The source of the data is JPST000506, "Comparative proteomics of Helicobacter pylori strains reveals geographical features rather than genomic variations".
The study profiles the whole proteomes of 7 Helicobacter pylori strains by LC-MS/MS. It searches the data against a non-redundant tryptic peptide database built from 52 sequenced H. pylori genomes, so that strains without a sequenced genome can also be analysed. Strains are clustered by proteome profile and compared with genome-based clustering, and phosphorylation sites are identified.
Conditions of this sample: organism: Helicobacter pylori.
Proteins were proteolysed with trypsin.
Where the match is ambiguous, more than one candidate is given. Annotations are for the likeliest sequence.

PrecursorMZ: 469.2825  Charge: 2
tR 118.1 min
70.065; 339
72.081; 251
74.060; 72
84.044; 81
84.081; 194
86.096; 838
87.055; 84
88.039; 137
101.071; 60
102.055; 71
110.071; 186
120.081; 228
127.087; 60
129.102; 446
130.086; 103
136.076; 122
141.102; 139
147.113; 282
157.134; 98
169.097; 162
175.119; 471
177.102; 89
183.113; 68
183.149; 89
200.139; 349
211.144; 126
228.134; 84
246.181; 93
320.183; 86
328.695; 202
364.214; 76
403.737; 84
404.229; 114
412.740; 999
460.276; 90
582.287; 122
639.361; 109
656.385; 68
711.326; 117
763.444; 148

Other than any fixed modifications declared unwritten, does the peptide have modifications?
No reportable modification.

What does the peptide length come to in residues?
Residue count: 8.

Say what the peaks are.
* 175.119 = y1+ +R
* 656.385 = y5+
* 328.695 = y5++
* 364.214 = y6++ +A
* 412.740 = y7++ +P
* 211.144 = b2+ +IP
* 763.444 = b7+
* 639.361 = y5-NH3+
* 320.183 = y5-NH3++
* 403.737 = y7-H2O++
* 404.229 = y7-NH3++
* 183.149 = a2+
* 460.276 = parent-H2O++
* 141.102 = internal PA-CO
* 169.097 = internal PA
* 70.065 = Imm-P
* 86.096 = Imm-L/I
* 88.039 = Imm-D

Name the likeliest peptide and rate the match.
IPAPLRDR (confidence 90%)

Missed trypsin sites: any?
Yes; the enzyme missed 1, after R6.

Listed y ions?
y1, y5, y6 and y7.

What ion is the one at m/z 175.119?
m/z 175.119: y1+, the last residue (R), charge 1+.

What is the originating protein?
Lon protease (lon, P55995, Helicobacter pylori), residues 489 to 496.